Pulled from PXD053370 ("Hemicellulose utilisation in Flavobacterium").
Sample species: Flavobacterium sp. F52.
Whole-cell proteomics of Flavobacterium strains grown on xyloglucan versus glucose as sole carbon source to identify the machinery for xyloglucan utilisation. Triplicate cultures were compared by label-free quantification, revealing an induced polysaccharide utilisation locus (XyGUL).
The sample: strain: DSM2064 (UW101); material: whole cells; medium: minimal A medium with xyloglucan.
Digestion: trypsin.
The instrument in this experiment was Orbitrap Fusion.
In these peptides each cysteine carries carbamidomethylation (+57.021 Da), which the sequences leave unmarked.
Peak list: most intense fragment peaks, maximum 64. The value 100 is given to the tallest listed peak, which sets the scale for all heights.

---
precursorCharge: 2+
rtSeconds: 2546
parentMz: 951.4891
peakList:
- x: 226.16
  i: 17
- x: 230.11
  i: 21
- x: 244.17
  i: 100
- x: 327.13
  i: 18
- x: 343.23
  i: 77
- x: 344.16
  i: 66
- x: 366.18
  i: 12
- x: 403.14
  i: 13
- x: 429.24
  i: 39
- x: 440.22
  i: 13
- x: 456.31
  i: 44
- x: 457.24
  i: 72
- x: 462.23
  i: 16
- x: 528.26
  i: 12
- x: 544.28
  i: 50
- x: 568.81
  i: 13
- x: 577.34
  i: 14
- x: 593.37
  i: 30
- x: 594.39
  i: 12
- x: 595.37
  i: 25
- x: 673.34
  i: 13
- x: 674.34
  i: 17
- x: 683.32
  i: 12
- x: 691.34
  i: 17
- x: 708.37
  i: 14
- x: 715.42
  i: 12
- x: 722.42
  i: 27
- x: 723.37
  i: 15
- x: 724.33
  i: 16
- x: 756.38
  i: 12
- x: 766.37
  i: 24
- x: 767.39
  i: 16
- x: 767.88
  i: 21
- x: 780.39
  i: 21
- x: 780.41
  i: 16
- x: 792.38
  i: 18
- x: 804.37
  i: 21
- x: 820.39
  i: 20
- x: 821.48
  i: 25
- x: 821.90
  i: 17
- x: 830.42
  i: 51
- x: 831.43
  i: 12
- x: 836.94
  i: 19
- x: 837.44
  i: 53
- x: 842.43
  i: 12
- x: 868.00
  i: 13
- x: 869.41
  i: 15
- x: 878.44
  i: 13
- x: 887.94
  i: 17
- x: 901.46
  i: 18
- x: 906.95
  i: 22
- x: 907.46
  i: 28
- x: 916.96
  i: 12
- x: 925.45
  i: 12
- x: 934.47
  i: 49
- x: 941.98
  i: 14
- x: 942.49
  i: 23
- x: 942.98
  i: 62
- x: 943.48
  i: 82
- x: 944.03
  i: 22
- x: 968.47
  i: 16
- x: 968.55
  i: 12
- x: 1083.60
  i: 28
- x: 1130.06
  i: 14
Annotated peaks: b_2 (230.11) | y_2 (244.17) | b_3-17 (327.13) | y_3 (343.23) | b_3 (344.16) | internal-VEH (366.18) | a_4 (429.24) | b_4-17 (440.22) | y_4 (456.31) | b_4 (457.24) | internal-NLSF (462.23) | b_5 (544.28) | y_5 (593.37) | b_6-18 (673.34) | b_6 (691.34) | y_6 (722.42) | y_12(2+) (723.37) | b_13(2+) (780.39) | b_7 (820.39) | y_7 (821.48) | y_14(2+) (836.94) | b_15(2+) (878.44) | p-18(2+) (942.49) | p-17(2+) (942.98) | p-17(2+) M+1 (943.48) | y_8 (968.55)
Top hit: TQNLSFENFVEHIVPK - 99%
Monoisotopic mass: 1900.9683 Da | Precursor mass error: -2.5 ppm | Matched intensity: 55% | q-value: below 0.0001 | Order not shown by the fragments: T1-Q2